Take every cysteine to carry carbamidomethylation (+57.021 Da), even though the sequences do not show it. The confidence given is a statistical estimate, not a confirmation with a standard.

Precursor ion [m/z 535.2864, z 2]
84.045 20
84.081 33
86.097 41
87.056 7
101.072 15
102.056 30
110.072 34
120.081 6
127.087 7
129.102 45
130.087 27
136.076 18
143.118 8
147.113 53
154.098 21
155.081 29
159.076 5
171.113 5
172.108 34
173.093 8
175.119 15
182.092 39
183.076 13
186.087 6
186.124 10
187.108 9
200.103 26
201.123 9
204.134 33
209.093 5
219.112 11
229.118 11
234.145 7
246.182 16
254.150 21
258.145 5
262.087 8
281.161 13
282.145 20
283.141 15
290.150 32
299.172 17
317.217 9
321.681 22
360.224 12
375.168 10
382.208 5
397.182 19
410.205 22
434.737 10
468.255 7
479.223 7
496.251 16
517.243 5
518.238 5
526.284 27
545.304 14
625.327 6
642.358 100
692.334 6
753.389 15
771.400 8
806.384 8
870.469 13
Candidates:
1) QAVEPGQNVK 99%
Chemical formula: C45H76N14O16 | Calculated monoisotopic mass: 1068.5564 Da | Precursor error: +1.8 ppm | Bonds covered: 7 of 9 | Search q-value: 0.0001 | Precursor neutral mass: 1068.558 Da | Stretches of unproven order: Q1-A2, G6-Q7
Matched peaks:
y6	642.358
y1	147.113
y1-H2O	129.102
b2-H2O	182.092
a2	172.108
imm(K-NH3)	84.081
imm(E)	102.056
internal PG	155.081
y1-NH3	130.087
precursor-H2O²⁺	526.284
b2	200.103
y6²⁺	321.681
b4-H2O	410.205
imm(E-H2O)	84.045
b3-NH3	282.145
internal PGQN	397.182
b3	299.172
y2	246.182
internal PGQNV	496.251
a1	101.072
internal PGQ	283.141
y7-H2O	753.389
y5	545.304
b2-NH3	183.076
y8	870.469
b3-H2O	281.161
y3	360.224
internal VE	229.118
internal VE-CO	201.123
internal AV-CO	143.118
y7	771.400
b8-H2O	806.384
imm(N)	87.056
internal PG-CO	127.087
b7-H2O	692.334
y6-NH3	625.327
internal GQ	186.087
internal AV	171.113

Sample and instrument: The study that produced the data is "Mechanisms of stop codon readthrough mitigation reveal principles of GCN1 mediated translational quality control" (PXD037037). The study's record names Caenorhabditis elegans and Homo sapiens. Cleaved with trypsin. MS instrument: Q Exactive HF | fragmentation: HCD.